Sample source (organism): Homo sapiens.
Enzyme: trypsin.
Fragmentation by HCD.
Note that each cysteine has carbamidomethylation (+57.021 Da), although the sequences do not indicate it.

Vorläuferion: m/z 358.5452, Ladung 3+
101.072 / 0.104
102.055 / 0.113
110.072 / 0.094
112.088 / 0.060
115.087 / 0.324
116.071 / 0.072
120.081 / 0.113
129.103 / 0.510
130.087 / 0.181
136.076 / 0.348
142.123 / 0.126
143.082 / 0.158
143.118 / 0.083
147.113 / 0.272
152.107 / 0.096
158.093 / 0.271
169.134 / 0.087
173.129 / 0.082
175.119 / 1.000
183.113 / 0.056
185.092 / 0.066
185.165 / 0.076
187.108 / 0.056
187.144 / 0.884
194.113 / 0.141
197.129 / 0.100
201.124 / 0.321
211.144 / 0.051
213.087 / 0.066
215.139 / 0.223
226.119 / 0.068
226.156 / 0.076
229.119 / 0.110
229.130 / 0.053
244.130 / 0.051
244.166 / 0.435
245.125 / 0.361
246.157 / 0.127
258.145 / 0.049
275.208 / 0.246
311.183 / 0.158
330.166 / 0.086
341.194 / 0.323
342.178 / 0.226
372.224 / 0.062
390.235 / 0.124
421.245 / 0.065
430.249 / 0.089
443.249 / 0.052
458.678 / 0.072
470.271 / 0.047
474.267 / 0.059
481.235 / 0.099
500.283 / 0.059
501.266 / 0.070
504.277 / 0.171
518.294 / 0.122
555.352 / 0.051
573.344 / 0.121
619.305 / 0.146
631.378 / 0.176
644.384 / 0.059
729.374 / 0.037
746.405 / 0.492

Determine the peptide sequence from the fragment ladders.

The precursor, m/z 358.5452 with charge state 3+, has neutral mass 1072.614 Da.

y ladder, read from the C-terminal end, beginning with water plus a proton (19.018):
y1 147.113: +128.095 = K
y2 275.208: +128.095 = K
y3 390.235: +115.027 = a mass that would fit D
y4 518.294: +128.059 = Q
y5 631.378: +113.084 = L/I
y6 746.405: +115.027 = D
How far from the last y ion to MH+? 327.22 = residues left unassigned

Reading the b ions from the N-terminus, with a proton (1.007) as the start:
b2 215.139: +214.132 = a gap that fits L/I + T (order open)
b4 443.249: +228.110 = a gap that fits D + L/I, or E + V, or M + P (order open)

The complement of y 746.405 lies 113.08 from b 215.139: L/I

Combined: (214.132 Da)LDLQ(115.027 Da)KK. These steps give only the mass of each gap. Any L could be I.

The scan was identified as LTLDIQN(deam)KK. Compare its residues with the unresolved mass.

214.132: LT, 214.132 by calculation
115.027: N(deam), 115.027 by calculation
Peptide mass: 1072.613 Da (calculated).

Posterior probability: 98%
Annotated peaks: {"Imm-Q": 101.072, "y(1)-18": 129.103, "y(1)-17": 130.087, "y(1)": 147.113, "y(3)-17^2+": 187.108, "a(2)": 187.144, "b(2)-18": 197.129, "b(2)": 215.139, "y(2)": 275.208, "internal TLD": 330.166, "y(3)-18": 372.224, "y(3)": 390.235, "y(7)-18^2+": 421.245, "y(7)^2+": 430.249, "b(4)": 443.249, "y(4)-18": 500.283, "y(4)-17": 501.266, "y(4)": 518.294, "y(5)": 631.378, "y(6)-17": 729.374, "y(6)": 746.405}